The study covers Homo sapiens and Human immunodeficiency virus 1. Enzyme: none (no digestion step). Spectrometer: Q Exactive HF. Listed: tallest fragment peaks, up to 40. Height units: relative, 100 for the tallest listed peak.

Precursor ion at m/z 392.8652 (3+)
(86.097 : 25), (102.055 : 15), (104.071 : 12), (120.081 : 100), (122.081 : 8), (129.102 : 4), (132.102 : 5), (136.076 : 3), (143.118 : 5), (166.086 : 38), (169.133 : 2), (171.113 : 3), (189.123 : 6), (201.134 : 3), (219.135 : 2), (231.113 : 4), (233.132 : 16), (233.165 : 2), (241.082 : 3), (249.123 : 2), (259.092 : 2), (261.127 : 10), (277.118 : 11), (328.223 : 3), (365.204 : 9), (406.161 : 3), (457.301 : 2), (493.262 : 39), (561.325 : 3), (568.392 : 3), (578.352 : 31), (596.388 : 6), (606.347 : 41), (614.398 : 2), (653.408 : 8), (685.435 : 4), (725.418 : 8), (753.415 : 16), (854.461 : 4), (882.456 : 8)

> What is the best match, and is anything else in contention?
{"RAHQIFEEF": "almost certain"}

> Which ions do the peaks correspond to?
86.10 (immonium L/I), 102.06 (immonium E), 120.08 (immonium F), 166.09 (y(1)), 241.08 (int. EE-18), 259.09 (int. EE), 277.12 (y(2)-18), 365.20 (b(3)), 406.16 (y(3)-18), 493.26 (b(4)), 578.35 (a(5)), 606.35 (b(5)), 725.42 (a(6)), 753.42 (b(6)), 854.46 (a(7)), 882.46 (b(7))

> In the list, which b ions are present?
b3, b4, b5, b6 and b7.

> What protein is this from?
Regulator of G-protein signaling 16 (RGS16, O15492, Homo sapiens), residues 113 to 121.

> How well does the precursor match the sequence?
The calculated m/z is 392.8647, so the error is +1.2 ppm.

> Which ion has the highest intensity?
m/z 120.081 represents immonium F, namely the immonium ion of phenylalanine.